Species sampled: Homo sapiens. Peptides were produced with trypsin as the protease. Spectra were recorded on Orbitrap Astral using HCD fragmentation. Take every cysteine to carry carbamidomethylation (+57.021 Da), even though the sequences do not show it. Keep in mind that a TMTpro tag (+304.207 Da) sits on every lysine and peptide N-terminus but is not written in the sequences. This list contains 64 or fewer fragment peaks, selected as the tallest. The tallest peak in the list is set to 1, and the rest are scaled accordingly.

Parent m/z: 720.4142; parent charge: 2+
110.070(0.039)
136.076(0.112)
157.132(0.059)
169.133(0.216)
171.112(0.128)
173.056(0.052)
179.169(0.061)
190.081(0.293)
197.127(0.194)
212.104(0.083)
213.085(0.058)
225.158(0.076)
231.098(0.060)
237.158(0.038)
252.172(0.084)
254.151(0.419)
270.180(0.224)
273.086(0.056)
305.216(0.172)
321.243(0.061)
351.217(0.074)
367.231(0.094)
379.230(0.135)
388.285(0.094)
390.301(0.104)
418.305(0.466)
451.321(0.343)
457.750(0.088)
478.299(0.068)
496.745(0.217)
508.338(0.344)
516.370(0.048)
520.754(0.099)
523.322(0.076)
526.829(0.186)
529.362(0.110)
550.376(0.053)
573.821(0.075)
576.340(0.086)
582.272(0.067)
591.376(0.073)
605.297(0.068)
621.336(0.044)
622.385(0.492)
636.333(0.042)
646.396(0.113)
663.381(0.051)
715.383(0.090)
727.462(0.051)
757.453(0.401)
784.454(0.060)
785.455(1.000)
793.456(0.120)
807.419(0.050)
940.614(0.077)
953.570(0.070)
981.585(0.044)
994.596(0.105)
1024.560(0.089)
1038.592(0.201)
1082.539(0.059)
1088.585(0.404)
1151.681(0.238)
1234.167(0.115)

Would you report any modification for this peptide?
The answer is no.

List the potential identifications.
IFGYPVGIVGN
Probability correct: 0.99
Lower-ranked matches: -

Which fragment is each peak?
imm(Y) (136.076); y2-NH3 (173.056); y2 (190.081); internal PVG (254.151); internal VGI (270.180); intact tag (305.216); a1 (390.301); b1 (418.305); internal PVGIVG (523.322); b3 (622.385); a4 (757.453); b4 (785.455); b6 (981.585); b7 (1038.592); b8 (1151.681)